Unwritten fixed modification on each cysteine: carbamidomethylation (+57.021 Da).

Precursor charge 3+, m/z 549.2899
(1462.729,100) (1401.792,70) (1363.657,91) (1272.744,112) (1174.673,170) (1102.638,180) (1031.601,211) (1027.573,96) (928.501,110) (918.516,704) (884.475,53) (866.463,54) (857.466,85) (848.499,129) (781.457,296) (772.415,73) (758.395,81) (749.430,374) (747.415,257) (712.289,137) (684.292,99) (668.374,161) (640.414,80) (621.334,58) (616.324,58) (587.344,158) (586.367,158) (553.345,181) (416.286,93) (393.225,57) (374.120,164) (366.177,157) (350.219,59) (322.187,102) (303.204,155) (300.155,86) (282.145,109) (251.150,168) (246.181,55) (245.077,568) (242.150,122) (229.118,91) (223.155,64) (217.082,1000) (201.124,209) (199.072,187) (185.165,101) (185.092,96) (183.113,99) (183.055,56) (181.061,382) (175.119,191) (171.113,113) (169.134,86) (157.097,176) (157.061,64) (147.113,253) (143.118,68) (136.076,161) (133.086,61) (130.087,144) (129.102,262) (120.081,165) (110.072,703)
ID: DEEVAALHLDHLGVK
ID confidence: firm, 99%
Mods: none; Elemental formula: C72H116N20O24; Mass error: +0.4 ppm; Matched intensity: 64%; Precursor neutral mass: 1644.848 Da; Specificity: one end was not made by the enzyme; Residues the ladder does not order: D1-E2
Peak labels:
110.07 → Imm-H
129.10 → y1-H2O
130.09 → y1-NH3
143.12 → VA-CO internal
147.11 → y1
157.10 → GV internal
171.11 → VA internal
201.12 → EV-CO internal
217.08 → a2
223.16 → LH-CO internal
229.12 → EV internal
242.15 → VAA internal
245.08 → b2
246.18 → y2
251.15 → LH internal
282.15 → EVA-H2O internal
300.16 → EVA internal
303.20 → y3
322.19 → ALH internal
366.18 → HLD internal
374.12 → b3
393.23 → AALH internal
416.29 → y4
553.35 → y5
587.34 → y11(2+)
668.37 → y6
781.46 → y7
918.52 → y8
1031.60 → y9
1102.64 → y10
1272.74 → y12
1401.79 → y13

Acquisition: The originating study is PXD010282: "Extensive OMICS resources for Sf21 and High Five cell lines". The study covers Spodoptera frugiperda and Trichoplusia ni. The sample: strain: Sf21; material: cells; extract: tryptic peptides, high pH reversed-phase prefractionated; method: MaxQuant Andromeda peak list, HCD FTMS. Proteins were subjected to digestion with trypsin. Peaks come from MaxQuant's processed lists, in which most multiply charged fragments are given as 1+.